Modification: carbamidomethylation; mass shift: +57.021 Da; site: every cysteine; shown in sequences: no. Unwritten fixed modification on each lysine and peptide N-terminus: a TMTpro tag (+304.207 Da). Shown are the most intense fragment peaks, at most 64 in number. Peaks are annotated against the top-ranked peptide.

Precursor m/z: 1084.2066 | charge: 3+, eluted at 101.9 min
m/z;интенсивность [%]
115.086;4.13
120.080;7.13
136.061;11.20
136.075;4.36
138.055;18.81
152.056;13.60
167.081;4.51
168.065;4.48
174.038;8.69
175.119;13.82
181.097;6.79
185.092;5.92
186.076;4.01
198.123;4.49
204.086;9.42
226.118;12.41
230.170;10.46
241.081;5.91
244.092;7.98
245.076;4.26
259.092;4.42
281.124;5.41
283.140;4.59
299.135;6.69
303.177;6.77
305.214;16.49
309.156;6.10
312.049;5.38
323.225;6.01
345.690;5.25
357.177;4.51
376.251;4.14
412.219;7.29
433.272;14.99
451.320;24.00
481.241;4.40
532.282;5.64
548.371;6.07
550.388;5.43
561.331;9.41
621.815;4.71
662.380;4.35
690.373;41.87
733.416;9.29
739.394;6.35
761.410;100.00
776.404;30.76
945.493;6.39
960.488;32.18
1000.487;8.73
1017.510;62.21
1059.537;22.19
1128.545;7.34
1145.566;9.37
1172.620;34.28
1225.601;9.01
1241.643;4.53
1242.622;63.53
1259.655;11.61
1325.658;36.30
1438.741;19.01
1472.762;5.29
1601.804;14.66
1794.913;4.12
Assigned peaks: y1 = 175.119, y2 = 303.177, y4 = 532.282, y6 = 776.404, y8 = 960.488, y9 = 1017.510, y10 = 1145.566, y11 = 1242.622, y11(2+) = 621.815, b1 = 433.272, b2 = 561.331, b3 = 690.373, b4 = 761.410, b6 = 945.493, b7 = 1059.537, b8 = 1172.620, b9 = 1259.655, b11 = 1472.762, b12 = 1601.804, y9-NH3 = 1000.487, y10-NH3 = 1128.545, y11-NH3 = 1225.601, y12-H3PO4 = 1325.658, y13-H3PO4 = 1438.741, y16-H3PO4 = 1794.913, b9-H2O = 1241.643, a3 = 662.380, a4 = 733.416, int PS-H2O = 167.081, int PS = 185.092, int PQ-CO = 198.123, int PQ = 226.118, int NE = 244.092, int PSN-H2O = 281.124, int PQG = 283.140, int PSN = 299.135, int NEL = 357.177, int PSNL = 412.219, F immonium = 120.080, tag ion = 305.214
Possible identities:
  QQEAPSNLSVNELLT(+79.97)PQGPSPFTQQR (prob. 99%)
Theoretical neutral mass: 3249.5992 Da; Precursor error: -0.4 ppm; Matched intensity: 79%; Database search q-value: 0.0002; From protein: Serine/threonine-protein kinase A-Raf (Araf, P04627); Position in protein: 167-192; Protein's organism: Mus musculus; Measured neutral mass: 3249.598 Da

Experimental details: Sample organism: Mus musculus. The sample: material: chondrocytes; extract: phosphopeptide enriched (Fe-NTA); fraction: 06. Proteolytic enzyme: trypsin. Acquired on Orbitrap Fusion Lumos.